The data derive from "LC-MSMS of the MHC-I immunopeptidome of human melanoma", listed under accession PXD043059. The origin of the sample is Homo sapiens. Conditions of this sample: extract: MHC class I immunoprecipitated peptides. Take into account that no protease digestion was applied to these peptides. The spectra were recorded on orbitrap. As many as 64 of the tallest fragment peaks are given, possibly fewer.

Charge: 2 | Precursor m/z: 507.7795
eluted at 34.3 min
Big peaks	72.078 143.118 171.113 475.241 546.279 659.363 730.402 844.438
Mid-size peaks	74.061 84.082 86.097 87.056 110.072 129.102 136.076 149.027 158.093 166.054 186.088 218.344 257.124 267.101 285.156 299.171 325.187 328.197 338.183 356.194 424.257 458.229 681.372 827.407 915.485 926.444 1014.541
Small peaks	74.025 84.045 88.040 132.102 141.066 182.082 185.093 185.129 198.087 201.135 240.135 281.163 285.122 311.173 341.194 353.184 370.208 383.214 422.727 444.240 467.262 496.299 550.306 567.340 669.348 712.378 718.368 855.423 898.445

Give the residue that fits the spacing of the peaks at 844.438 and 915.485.
Taking the difference yields 71.047, in agreement with alanine (A), residue mass 71.037.

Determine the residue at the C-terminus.
Y, tyrosine.

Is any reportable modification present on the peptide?
None to report.

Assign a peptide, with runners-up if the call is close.
VANALAHRY
Probability correct: 99%

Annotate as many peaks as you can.
182.082 is y1, 338.183 is y2, 475.241 is y3, 546.279 is y4, 659.363 is y5, 730.402 is y6, 844.438 is y7, 422.727 is y7(2+), 915.485 is y8, 171.113 is b2, 285.156 is b3, 356.194 is b4, 143.118 is a2, 328.197 is a4, 158.093 is internal AN-CO, 185.129 is internal AL, 186.088 is internal AN, 257.124 is internal ANA, 299.171 is internal NAL, 370.208 is internal ANAL, 86.097 is imm L/I, 87.056 is imm N, 110.072 is imm H, 136.076 is imm Y

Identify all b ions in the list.
b2, b3 and b4.

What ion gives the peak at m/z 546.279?
The identity of the m/z 546.279 peak is y4: the last 4 residues (AHRY), charge 1+.